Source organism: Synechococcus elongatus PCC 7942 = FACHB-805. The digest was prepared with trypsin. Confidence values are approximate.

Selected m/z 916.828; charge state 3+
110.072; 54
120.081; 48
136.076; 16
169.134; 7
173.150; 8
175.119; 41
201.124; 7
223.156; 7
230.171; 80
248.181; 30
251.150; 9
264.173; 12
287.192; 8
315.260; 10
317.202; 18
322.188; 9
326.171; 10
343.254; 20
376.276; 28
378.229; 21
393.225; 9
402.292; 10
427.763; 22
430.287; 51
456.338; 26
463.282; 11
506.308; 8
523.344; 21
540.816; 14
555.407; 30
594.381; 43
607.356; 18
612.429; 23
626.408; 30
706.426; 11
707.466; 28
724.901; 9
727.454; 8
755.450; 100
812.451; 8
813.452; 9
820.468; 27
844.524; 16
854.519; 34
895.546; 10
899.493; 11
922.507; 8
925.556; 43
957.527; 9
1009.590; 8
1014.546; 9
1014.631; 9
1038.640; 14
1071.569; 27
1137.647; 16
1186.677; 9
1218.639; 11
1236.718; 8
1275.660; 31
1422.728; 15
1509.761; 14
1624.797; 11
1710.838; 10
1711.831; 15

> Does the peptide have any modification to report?
The answer is yes: a TMT 6/10/11-plex tag on the N-terminus.

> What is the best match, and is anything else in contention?
(+229.16)-SLPVEVALSNSFGFGGHNVTLAFR
ID confidence: 99%

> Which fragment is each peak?
y1: 175.119
y2: 322.188
y3: 393.225
y4: 506.308
y5: 607.356
y6: 706.426
y7: 820.468
y8: 957.527
y9: 1014.546
y10: 1071.569
y11: 1218.639
y12: 1275.660
y13: 1422.728
y14: 1509.761
y16: 1710.838
b1: 317.202
b2: 430.287
b4: 626.408
b5: 755.450
b6: 854.519
b7: 925.556
b8: 1038.640
a2: 402.292
a5: 727.454
int(LS): 201.124
int(PVE): 326.171
H immonium: 110.072
F immonium: 120.081
tag ion: 230.171
y16 iso1: 1711.831
Likely also present: (+229.16)-ILVGPGENAGVVDLGDGLHLAFK(+229.16), 3+, precursor 917.20. Ions: y1 376.276, b2 456.338, y2 523.344, b3 555.407, y3 594.381, b4 612.429, y4 707.466, y5 844.524, b7 895.546, b8 1009.590, y7 1014.631, b10 1137.647, y9 1186.677, b11 1236.718